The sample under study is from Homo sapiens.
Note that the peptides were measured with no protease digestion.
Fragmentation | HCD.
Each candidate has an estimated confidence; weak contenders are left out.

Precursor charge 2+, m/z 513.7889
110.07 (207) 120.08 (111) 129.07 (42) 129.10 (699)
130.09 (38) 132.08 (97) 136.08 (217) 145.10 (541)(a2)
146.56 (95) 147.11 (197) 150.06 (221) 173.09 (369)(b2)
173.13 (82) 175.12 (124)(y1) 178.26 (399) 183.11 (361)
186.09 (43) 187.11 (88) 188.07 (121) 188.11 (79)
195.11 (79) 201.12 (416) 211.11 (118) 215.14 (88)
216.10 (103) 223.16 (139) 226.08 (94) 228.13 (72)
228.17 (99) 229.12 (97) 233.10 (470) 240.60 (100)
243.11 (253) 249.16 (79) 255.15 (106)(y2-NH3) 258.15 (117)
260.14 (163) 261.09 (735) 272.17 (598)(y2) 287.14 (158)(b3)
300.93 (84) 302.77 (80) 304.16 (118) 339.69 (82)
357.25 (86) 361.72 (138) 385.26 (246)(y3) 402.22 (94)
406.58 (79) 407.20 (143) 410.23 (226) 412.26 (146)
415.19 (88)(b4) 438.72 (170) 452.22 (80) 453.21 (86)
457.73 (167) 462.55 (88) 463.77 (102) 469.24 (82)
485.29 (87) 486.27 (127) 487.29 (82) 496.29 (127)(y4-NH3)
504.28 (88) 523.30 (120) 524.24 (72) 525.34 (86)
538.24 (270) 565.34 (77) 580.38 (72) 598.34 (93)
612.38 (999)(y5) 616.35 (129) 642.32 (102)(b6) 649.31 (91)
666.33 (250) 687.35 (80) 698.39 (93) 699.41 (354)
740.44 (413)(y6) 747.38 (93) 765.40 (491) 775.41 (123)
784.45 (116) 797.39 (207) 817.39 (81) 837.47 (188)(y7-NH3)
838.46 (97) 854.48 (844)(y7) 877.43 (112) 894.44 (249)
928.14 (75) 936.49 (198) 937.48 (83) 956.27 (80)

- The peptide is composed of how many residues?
  Residues: 9.

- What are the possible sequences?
  TANQVQIPR (confidence 99%)
Likely co-fragmented peptide: MEVKMKEM, 2+, precursor 513.24. Ions: y1 150.06, b2 261.09, y3 407.20, y4 538.24, y5 666.33, y6 765.40, y7 894.44